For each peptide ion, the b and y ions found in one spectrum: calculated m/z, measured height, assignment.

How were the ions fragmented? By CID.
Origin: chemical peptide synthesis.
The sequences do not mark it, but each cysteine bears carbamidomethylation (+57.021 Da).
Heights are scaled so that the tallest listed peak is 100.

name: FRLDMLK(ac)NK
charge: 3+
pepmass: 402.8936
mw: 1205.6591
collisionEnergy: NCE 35
#peak_mz;intensity;assignment
216.134;4;y3^2
261.156;22;y2
266.648;6;b4^2
272.676;15;y4^2
304.177;3;b2
332.168;17;b5^2
338.197;7;y5^2
388.710;56;b6^2
395.710;2;y6^2
417.261;2;b3
431.261;100;y3
452.252;3;y7^2
473.763;21;b7^2
530.303;4;y8^2
532.288;13;b4
544.345;28;y4
663.328;33;b5
675.386;2;y5
776.412;3;b6
$$$$

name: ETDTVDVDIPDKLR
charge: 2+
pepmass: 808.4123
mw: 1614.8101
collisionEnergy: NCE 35
#peak_mz;intensity;assignment
288.203;4;y2
346.124;3;b3
416.298;21;y3
428.748;16;y7^2
447.172;5;b4
478.282;8;y8^2
531.325;5;y4
535.796;7;y9^2
546.241;11;b5
585.330;4;y10^2
628.378;100;y5
635.854;37;y11^2
661.268;15;b6
693.367;31;y12^2
721.357;5;b13^2
741.462;71;y6
743.891;27;y13^2
760.336;12;b7
856.489;68;y7
875.363;17;b8
955.557;37;y8
988.447;12;b9
1070.584;76;y9
1085.500;1;b10
1169.652;16;y10
1200.527;3;b11
1270.700;3;y11
1328.622;1;b12
1385.727;3;y12
1441.706;8;b13
1486.775;8;y13
$$$$

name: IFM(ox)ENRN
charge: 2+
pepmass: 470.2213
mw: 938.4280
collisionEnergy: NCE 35
#peak_mz;intensity;assignment
261.160;28;b2
289.162;5;y2
340.145;19;y5^2
403.205;8;y3
404.195;15;b6^2
408.195;15;b3
413.679;36;y6^2
532.247;29;y4
537.238;6;b4
679.283;100;y5
807.382;10;b6
826.351;9;y6
$$$$

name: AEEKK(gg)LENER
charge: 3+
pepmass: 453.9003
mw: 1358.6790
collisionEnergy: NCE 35
#peak_mz;intensity;assignment
175.119;2;y1
201.087;22;b2
304.162;2;y2
330.130;3;b3
330.669;2;y5^2
350.685;4;b5^2
407.227;13;b6^2
418.204;21;y3
471.748;5;b7^2
515.786;15;y7^2
528.770;4;b8^2
547.247;28;y4
580.307;100;y8^2
593.291;2;b9^2
644.828;17;y9^2
660.331;4;y5
700.362;1;b5
$$$$

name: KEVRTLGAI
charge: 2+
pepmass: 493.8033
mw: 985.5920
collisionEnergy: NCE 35
#peak_mz;intensity;assignment
203.139;4;y2
258.145;4;b2
260.160;4;y3
357.213;2;b3
364.227;13;b6^2
373.245;2;y4
392.737;7;b7^2
428.256;84;b8^2
474.292;2;y5
513.314;7;b4
614.362;4;b5
630.393;16;y6
727.446;22;b6
729.462;67;y7
784.468;9;b7
855.505;22;b8
858.504;100;y8
$$$$